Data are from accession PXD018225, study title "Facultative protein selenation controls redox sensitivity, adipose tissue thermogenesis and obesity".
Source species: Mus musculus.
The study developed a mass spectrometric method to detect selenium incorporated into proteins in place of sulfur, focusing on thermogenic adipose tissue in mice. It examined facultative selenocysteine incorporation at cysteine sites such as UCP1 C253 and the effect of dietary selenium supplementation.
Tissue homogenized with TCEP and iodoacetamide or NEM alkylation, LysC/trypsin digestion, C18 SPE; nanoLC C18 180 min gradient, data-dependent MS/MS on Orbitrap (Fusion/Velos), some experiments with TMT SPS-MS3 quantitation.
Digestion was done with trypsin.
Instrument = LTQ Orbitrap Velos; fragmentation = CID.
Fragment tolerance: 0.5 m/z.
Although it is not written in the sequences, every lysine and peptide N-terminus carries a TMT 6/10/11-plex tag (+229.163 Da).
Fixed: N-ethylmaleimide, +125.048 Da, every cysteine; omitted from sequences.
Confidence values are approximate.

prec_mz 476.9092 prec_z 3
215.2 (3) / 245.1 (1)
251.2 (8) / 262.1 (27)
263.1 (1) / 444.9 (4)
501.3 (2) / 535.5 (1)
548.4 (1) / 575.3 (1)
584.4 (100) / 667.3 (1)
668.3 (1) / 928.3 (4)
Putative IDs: {"RDPYSFGDSR": "probable"}
Modified residues: only the fixed ones
Formula: C59[13C]4H94N17[15N]O20
Intensity explained: 90%
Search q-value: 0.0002
From protein: Nuclear receptor coactivator 5 (Ncoa5, Q91W39)
Protein positions: 13-22
Organism: Mus musculus
Neutral mass: 1427.706 Da
Matched peaks:
ion	m/z
b8++	584.4
y2	262.1
b2++	251.2
y8	928.3
b2	501.3